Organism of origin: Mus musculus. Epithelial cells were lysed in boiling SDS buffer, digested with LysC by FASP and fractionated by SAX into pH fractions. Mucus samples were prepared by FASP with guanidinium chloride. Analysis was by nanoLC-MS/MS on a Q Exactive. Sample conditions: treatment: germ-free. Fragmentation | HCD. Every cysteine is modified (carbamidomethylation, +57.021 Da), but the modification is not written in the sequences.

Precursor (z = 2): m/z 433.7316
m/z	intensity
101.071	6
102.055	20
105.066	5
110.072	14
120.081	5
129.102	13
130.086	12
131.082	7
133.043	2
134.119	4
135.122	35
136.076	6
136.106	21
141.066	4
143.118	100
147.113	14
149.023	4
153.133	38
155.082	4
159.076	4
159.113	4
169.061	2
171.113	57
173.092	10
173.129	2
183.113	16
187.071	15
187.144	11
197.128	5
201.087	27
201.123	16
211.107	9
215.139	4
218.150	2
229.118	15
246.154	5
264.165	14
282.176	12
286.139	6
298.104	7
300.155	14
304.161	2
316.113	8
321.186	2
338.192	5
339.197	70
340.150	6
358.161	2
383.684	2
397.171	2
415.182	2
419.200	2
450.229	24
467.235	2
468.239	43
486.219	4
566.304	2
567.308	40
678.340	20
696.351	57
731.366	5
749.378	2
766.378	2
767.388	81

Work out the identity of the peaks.
153.13: y1 | 282.18: y2 | 339.20: y3 | 468.24: y4 | 567.31: y5 | 696.35: y6 | 767.39: y7 | 171.11: b2 | 300.16: b3 | 135.12: y1-H2O | 136.11: y1-NH3 | 264.17: y2-H2O | 321.19: y3-H2O | 450.23: y4-H2O | 678.34: y6-H2O | 749.38: y7-H2O | 143.12: a2 | 159.08: EG-CO internal | 169.06: EG-H2O internal | 173.09: AE-CO internal | 187.07: EG internal | 201.09: AE internal | 201.12: EV-CO internal | 211.11: EV-H2O internal | 229.12: EV internal | 286.14: VEG internal | 298.10: EGE-H2O internal | 316.11: EGE internal | 340.15: EVE-H2O internal | 358.16: EVE internal | 415.18: EVEG internal | 102.06: imm(E)

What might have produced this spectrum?
VAEVEGEK[Label:13C(6)] [high]

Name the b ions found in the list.
b2 and b3.

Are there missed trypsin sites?
Zero.

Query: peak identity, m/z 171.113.
What appears at m/z 171.113 is b2, namely the first 2 residues (VA), charge 1+.

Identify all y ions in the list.
y1, y2, y3, y4, y5, y6 and y7.